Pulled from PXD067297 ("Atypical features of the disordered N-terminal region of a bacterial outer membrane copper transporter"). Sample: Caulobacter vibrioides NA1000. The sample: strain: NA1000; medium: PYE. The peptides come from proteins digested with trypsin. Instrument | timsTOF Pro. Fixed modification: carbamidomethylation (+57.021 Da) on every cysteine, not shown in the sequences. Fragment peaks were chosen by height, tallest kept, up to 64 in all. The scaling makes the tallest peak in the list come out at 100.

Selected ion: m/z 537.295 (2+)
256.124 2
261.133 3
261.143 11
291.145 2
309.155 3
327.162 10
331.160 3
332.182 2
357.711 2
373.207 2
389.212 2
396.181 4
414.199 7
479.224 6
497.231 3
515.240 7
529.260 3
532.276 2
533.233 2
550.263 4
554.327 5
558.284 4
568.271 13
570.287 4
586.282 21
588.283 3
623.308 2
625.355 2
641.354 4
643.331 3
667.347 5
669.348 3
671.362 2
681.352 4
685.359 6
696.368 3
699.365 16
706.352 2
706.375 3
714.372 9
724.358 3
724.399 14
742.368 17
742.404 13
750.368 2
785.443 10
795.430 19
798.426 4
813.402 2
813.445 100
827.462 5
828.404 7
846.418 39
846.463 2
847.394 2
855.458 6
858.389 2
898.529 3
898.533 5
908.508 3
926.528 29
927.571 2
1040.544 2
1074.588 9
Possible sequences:
1. VKPGTASTAIE, probability 99%
Formula: C46H80N12O17 | Matched intensity: 57% | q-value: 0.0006 | Source protein: Thioredoxin reductase (CCNA_02964, A0A0H3CAF0) | Species: Caulobacter vibrioides | Measured neutral mass: 1072.575 Da | Cleavage: one end was not made by the enzyme | Residues whose order the peaks leave open: V1-K2, P3-A6
Identified fragments: {"b9": 813.445, "y9": 846.418, "b10": 926.528, "b9-H2O": 795.430, "b8-H2O": 724.399, "b8": 742.404, "y2": 261.143, "a9": 785.443, "y9-H2O": 828.404, "internal PGTAST": 515.240, "internal PGTAS": 414.199, "a10": 898.533, "b6": 554.327, "b7": 641.354, "internal ASTA": 331.160, "b10-H2O": 908.508, "internal STAI": 373.207, "y3": 332.182}